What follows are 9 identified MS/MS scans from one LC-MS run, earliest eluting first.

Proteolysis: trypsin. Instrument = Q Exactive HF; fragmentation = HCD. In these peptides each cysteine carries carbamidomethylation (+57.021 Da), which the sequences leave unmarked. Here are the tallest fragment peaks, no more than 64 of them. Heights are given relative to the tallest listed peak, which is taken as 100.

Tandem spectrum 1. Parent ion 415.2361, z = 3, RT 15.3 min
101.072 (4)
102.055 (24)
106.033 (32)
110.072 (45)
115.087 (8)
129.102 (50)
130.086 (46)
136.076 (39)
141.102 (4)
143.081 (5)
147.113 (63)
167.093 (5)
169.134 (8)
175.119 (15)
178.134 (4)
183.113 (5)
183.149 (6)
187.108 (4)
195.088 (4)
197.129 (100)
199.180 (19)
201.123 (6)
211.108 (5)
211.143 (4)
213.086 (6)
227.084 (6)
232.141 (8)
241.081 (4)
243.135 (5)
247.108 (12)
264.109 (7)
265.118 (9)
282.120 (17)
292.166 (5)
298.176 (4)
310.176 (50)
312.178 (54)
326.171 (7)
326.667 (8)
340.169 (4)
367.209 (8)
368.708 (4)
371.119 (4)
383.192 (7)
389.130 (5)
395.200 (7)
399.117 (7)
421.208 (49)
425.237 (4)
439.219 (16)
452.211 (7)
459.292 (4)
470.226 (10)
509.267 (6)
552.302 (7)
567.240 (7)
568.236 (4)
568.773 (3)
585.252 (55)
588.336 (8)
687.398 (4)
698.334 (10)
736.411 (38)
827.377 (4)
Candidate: ILSGHPLVDHR [highly likely]
Annotated peaks:
y2: 312.178
imm H: 110.072
y6: 736.411
a2: 199.180
y1: 175.119
y9²⁺: 509.267
y6²⁺: 368.708

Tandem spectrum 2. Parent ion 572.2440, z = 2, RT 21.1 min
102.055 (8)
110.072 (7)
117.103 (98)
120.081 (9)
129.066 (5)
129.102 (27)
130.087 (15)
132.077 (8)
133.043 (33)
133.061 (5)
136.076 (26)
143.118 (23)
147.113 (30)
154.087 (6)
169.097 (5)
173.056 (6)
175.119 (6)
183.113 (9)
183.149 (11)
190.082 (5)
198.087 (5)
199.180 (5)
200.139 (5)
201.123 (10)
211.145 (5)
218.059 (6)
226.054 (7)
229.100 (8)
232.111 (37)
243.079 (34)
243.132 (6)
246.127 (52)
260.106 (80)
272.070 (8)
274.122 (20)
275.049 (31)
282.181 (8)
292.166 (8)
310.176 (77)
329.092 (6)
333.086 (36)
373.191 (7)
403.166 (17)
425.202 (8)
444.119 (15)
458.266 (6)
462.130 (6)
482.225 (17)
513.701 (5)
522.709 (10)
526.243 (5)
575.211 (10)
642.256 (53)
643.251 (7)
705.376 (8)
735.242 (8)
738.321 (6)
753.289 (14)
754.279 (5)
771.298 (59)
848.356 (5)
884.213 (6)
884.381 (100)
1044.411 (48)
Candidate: VCLECGDYK [almost certain]
Annotated peaks:
y7: 884.381
b2: 260.106
y2: 310.176
y6: 771.298
y5: 642.256
CL-CO internal: 246.127
y8: 1044.411
a2: 232.111
CGD internal: 333.086
imm C(cam): 133.043
y1: 147.113
y1-H2O: 129.102
imm Y: 136.076
CL internal: 274.122
y4: 482.225
CLE internal: 403.166
y1-NH3: 130.087
y6-H2O: 753.289
y8²⁺: 522.709
y2-H2O: 292.166
imm E: 102.055
y3: 425.202
b3: 373.191
CG internal: 218.059
LE internal: 243.132
GD internal: 173.056
ECGD internal: 462.130
y8-H2O²⁺: 513.701

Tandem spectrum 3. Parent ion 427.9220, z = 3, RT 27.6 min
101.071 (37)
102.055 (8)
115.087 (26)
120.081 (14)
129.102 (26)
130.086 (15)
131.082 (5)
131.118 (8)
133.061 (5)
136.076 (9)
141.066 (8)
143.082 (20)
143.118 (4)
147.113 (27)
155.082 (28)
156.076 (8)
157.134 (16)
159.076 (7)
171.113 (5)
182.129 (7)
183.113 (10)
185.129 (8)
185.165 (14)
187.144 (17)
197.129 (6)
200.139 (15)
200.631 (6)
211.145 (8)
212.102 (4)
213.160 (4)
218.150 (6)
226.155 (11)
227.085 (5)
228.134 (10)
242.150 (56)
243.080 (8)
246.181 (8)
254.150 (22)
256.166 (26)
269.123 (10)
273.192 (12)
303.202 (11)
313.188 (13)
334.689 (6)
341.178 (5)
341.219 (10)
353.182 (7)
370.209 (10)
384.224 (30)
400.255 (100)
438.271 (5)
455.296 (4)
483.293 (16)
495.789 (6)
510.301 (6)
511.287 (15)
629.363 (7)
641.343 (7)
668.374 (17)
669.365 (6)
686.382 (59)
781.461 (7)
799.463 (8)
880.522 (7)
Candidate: AAIQVIGTQPGVK [almost certain]
Annotated peaks:
y4: 400.255
y7: 686.382
IQ internal: 242.150
imm Q: 101.071
b4: 384.224
PG internal: 155.082
y1: 147.113
y1-H2O: 129.102
b3: 256.166
a2: 115.087
PGV internal: 254.150
b2: 143.082
y7-H2O: 668.374
AI-CO internal: 157.134
b5: 483.293
QV-CO internal: 200.139
y5-NH3: 511.287
y1-NH3: 130.086
VI-CO internal: 185.165
AIQ internal: 313.188
y3: 303.202
IQV internal: 341.219
QV internal: 228.134
AI internal: 185.129
y2: 246.181
GT-H2O internal: 141.066
y8: 799.463
y8-H2O: 781.461
y6: 629.363
y9-H2O: 880.522
GT internal: 159.076
y4²⁺: 200.631
y7-H2O²⁺: 334.689
IG internal: 171.113
GT-CO internal: 131.082
VI internal: 213.160
a5: 455.296
IG-CO internal: 143.118

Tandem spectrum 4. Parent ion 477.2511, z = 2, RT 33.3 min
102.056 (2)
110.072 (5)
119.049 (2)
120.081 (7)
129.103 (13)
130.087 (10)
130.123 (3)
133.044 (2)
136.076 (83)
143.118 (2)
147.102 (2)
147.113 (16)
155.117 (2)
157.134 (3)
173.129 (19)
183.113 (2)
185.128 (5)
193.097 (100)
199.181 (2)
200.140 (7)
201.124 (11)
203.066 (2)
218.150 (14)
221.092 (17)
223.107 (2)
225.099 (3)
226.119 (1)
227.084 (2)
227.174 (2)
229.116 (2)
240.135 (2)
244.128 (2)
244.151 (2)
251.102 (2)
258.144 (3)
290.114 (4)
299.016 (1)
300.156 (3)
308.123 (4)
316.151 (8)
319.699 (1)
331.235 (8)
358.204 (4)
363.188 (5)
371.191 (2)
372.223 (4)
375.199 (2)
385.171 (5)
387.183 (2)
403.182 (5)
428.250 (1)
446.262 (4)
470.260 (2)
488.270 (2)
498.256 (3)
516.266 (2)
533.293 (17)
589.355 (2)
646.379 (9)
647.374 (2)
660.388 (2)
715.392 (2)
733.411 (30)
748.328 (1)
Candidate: GYSLSDLAK [almost certain]
Annotated peaks:
a2: 193.097
imm Y: 136.076
y7: 733.411
b2: 221.092
y5: 533.293
y1: 147.113
y2: 218.150
y1-H2O: 129.103
y2-NH3: 201.124
y1-NH3: 130.087
y6: 646.379
LSD internal: 316.151
y3: 331.235
y2-H2O: 200.140
SLSD internal: 403.182
LA internal: 185.128
y4: 446.262
b3-H2O: 290.114
y7-H2O²⁺: 358.204
b3: 308.123
y5-H2O²⁺: 258.144
LA-CO internal: 157.134
DLA internal: 300.156
y5-NH3: 516.266
YS internal: 251.102
SD internal: 203.066
DL internal: 229.116
YS-CO internal: 223.107
y4-H2O: 428.250

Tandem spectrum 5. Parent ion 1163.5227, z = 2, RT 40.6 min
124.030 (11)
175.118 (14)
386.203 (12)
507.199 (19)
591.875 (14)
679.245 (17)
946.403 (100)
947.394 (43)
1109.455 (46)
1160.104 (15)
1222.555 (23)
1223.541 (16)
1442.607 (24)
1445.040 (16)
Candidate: IDQGLNENGYIYPGLGDCGDR [highly likely]
Annotated peaks:
y9: 946.403
y10: 1109.455
y11: 1222.555
y4: 507.199
y6: 679.245
y1: 175.118

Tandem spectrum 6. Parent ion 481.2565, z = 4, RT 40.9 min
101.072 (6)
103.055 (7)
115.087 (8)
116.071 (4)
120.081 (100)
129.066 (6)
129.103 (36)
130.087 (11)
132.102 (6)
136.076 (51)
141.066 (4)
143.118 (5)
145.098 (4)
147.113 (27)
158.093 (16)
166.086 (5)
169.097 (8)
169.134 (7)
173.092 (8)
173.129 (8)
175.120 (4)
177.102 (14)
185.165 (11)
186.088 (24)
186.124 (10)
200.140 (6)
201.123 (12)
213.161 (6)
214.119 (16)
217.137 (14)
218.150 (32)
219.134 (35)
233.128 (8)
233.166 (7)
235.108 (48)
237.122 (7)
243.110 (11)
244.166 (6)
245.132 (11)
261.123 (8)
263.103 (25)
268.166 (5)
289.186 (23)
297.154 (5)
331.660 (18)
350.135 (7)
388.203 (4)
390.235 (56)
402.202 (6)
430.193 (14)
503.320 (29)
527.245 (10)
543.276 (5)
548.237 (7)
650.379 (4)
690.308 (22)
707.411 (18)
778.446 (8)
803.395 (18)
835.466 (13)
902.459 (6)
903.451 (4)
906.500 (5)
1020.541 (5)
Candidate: GKEDPYLVNAGAGFITAAK [almost certain]
Annotated peaks:
imm F: 120.081
y4: 390.235
imm Y: 136.076
y1-H2O: 129.103
y2: 218.150
y5: 503.320
y1: 147.113
NA internal: 186.088
y3: 289.186
b6: 690.308
y7: 707.411
b7: 803.395
NA-CO internal: 158.093
VN internal: 214.119
b4: 430.193
y9: 835.466
y2-NH3: 201.123
LV-CO internal: 185.165
y1-NH3: 130.087
NAG internal: 243.110
b5: 527.245
b2: 186.124
PY-CO internal: 233.128
b2-NH3: 169.097
PY internal: 261.123
TA internal: 173.092
y8: 778.446
AG-CO internal: 101.072
y2-H2O: 200.140
b8: 902.459
b7²⁺: 402.202
AG internal: 129.066
LV internal: 213.161
y11: 1020.541
y10: 906.500
b3-H2O: 297.154
y3²⁺: 145.098
y6: 650.379

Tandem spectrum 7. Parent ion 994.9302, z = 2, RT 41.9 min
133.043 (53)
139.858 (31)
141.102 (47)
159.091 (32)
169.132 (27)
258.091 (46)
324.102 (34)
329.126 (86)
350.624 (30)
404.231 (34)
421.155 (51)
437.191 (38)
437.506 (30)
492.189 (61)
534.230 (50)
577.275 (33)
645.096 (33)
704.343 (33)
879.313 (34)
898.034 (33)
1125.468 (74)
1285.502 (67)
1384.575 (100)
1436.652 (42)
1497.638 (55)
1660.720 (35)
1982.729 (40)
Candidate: APCYLVCGYNEEEAWK [highly likely]
Annotated peaks:
y11: 1384.575
b3: 329.126
y9: 1125.468
y10: 1285.502
b4: 492.189
y12: 1497.638
imm C(cam): 133.043
a2: 141.102
PC internal: 258.091
y13: 1660.720
y3: 404.231
CY internal: 324.102
b6: 704.343
imm W: 159.091

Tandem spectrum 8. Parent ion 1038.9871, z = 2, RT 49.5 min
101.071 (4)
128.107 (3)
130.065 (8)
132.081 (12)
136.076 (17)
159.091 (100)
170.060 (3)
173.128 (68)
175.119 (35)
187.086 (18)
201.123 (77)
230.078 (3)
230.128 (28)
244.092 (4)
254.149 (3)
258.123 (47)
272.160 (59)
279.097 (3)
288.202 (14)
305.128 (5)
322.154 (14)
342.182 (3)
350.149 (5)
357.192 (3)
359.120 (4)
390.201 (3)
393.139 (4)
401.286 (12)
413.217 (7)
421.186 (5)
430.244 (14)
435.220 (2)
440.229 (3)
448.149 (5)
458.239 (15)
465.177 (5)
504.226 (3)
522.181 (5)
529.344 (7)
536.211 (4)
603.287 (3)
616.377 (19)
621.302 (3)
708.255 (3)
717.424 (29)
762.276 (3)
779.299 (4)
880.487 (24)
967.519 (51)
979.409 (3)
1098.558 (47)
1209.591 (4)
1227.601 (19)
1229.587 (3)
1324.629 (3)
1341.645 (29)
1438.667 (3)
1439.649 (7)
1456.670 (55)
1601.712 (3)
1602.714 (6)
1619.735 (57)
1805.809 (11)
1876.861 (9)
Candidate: TVAWYDNEMSYTSQLIR [almost certain]
Annotated peaks:
imm W: 159.091
b2: 201.123
a2: 173.128
b3: 272.160
y13: 1619.735
y12: 1456.670
y8: 967.519
y9: 1098.558
AW internal: 258.123
y1: 175.119
y11: 1341.645
y6: 717.424
AW-CO internal: 230.128
y7: 880.487
y10: 1227.601
y5: 616.377
imm Y: 136.076
b4: 458.239
WY-CO internal: 322.154
a4: 430.244
y2: 288.202
y3: 401.286
y14: 1805.809
y15: 1876.861
y12-NH3: 1439.649
y4: 529.344
y13-NH3: 1602.714
AWY internal: 421.186
WYD internal: 465.177
WY internal: 350.149
YDNE internal: 522.181
imm Q: 101.071
NE internal: 244.092
YDN internal: 393.139
y10-H2O: 1209.591
DNE internal: 359.120
AWYD internal: 536.211
b3-H2O: 254.149
b4-H2O: 440.229
b5: 621.302
y11-NH3: 1324.629
y13-H2O: 1601.712
b8: 979.409
VAW internal: 357.192
y12-H2O: 1438.667
b5-H2O: 603.287
DN internal: 230.078
YD internal: 279.097

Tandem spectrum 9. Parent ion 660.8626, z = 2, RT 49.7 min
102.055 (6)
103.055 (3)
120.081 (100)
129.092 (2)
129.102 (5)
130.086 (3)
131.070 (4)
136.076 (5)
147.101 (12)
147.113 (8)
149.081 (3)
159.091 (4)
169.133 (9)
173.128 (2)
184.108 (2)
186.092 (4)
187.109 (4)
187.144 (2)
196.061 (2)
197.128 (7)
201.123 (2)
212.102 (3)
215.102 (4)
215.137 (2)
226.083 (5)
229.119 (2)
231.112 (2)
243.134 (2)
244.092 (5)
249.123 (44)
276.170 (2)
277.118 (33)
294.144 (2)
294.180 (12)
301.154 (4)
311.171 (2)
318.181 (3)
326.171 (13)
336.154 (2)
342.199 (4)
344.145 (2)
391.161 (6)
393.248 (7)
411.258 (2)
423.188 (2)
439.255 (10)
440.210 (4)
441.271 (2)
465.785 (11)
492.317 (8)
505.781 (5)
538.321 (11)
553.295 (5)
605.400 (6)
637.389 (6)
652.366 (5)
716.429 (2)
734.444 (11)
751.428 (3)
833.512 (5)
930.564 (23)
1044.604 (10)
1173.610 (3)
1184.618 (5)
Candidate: FENPVEIVVFK [almost certain]
Annotated peaks:
imm F: 120.081
a2: 249.123
b2: 277.118
y8: 930.564
PVE internal: 326.171
y2: 294.180
y6: 734.444
PVEIV internal: 538.321
y8²⁺: 465.785
PVEI internal: 439.255
y9: 1044.604
PV-CO internal: 169.133
y4: 492.317
y1: 147.113
y3: 393.248
PV internal: 197.128
b3: 391.161
imm E: 102.055
PVEIVV internal: 637.389
y5: 605.400
y7: 833.512
y1-H2O: 129.102
EN-H2O internal: 226.083
EN internal: 244.092
ENPV internal: 440.210
VEI internal: 342.199
NP internal: 212.102
y1-NH3: 130.086
NPV internal: 311.171
VE-CO internal: 201.123
y2-H2O: 276.170
y6-H2O: 716.429
NP-CO internal: 184.108
VEIV internal: 441.271
EI-CO internal: 215.137
EI internal: 243.134
VE internal: 229.119